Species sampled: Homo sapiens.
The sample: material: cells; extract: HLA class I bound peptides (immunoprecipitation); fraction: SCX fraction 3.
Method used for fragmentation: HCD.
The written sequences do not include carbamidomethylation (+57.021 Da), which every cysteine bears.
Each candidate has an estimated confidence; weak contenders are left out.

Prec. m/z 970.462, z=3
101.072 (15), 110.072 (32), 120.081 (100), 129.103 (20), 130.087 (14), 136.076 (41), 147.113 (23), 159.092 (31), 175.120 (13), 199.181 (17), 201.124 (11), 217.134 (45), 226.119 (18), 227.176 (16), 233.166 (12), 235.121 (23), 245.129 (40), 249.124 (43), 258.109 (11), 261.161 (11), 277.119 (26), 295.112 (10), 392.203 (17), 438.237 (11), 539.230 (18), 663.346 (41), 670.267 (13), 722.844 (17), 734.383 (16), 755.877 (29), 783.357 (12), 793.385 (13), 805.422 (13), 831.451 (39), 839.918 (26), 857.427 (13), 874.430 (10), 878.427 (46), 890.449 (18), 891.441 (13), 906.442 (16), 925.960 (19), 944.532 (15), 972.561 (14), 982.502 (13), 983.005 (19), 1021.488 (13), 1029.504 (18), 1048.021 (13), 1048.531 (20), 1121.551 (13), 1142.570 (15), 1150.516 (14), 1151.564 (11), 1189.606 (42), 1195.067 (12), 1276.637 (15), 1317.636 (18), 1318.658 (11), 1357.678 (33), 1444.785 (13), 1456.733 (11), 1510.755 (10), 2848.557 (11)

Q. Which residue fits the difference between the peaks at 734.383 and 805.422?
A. The peaks are 71.039 apart, matching alanine (A) with residue mass 71.037.

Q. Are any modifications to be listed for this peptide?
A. Yes. Present: oxidation on M6.

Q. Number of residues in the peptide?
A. Length: 25 residues.

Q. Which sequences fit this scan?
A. FEPFFM(ox)MIATPAPHSPWTAAPQYQK
Conf.: 90%
Other possibilities: FEPFFMM(ox)IATPAPHSPWTAAPQYQK, 10%

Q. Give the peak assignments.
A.
101.072	Q immonium
110.072	H immonium
120.081	F immonium
129.103	y1-H2O
130.087	y1-NH3
136.076	Y immonium
147.113	y1
159.092	W immonium
217.134	int PF-CO
226.119	int PQ
235.121	int PH
245.129	int PF
249.124	a2
277.119	b2
295.112	int FM(ox)
438.237	y3
539.230	int PFFM(ox)
663.346	y5
734.383	y6
755.877	y13^2
783.357	int PFFM(ox)MI
805.422	y7
839.918	y15^2
878.427	y23^3
890.449	y16^2
925.960	y17^2
982.502	y18^2
983.005	y18^2 M+1
1048.021	y19^2
1048.531	y19^2 M+1
1121.551	y20^2
1189.606	y10
1195.067	y21^2
1276.637	y11
1510.755	y13